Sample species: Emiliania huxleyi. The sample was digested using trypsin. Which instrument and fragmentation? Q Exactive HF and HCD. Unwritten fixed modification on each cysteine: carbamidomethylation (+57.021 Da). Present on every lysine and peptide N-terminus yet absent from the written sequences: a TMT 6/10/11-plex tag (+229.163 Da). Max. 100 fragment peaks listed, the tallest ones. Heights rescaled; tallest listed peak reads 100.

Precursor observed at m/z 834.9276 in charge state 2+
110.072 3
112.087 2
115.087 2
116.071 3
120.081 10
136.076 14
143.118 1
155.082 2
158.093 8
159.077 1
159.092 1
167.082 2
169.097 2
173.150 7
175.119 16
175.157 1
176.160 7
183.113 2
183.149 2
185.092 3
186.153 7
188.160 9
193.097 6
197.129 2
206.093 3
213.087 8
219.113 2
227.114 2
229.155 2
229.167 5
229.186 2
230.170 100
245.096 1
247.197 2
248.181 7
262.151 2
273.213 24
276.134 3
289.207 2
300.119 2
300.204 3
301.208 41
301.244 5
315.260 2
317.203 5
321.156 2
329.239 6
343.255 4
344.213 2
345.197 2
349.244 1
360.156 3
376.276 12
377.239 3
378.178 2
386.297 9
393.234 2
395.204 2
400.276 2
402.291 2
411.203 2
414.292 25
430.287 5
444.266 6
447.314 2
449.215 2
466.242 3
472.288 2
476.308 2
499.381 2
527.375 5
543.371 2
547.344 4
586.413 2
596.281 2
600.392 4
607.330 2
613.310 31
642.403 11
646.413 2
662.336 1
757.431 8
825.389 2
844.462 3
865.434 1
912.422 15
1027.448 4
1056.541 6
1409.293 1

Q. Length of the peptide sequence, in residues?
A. 13 amino acid residues.

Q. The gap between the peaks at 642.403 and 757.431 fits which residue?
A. The gap comes to 115.028. The residue that fits is aspartate (D), residue mass 115.027.

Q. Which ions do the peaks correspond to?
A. [(112.09, "imm. R-NH3"), (120.08, "imm. F"), (136.08, "imm. Y"), (158.09, "y1-NH3+"), (167.08, "internal SP-H2O"), (175.12, "y1+"), (185.09, "internal SP"), (213.09, "internal PD"), (219.11, "internal FA"), (230.17, "intact tag"), (273.21, "a1+"), (276.13, "internal FAG"), (300.12, "internal DSP"), (301.21, "b1+"), (321.16, "y2-NH3+"), (360.16, "internal PDF"), (378.18, "y3-NH3+"), (386.30, "a2+"), (395.20, "y3+"), (414.29, "b2+"), (449.22, "y4-NH3+"), (466.24, "y4+"), (499.38, "a3+"), (527.38, "b3+"), (596.28, "y5-NH3+"), (613.31, "y5+"), (642.40, "b4+"), (757.43, "b5+"), (825.39, "y7+"), (844.46, "b6+"), (912.42, "y8+"), (1027.45, "y9+"), (1056.54, "b8+")]

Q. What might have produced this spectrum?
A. ALIDDSPDFAGYR
Match probability: 99%

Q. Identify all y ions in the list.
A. y1, y3, y4, y5, y7, y8 and y9.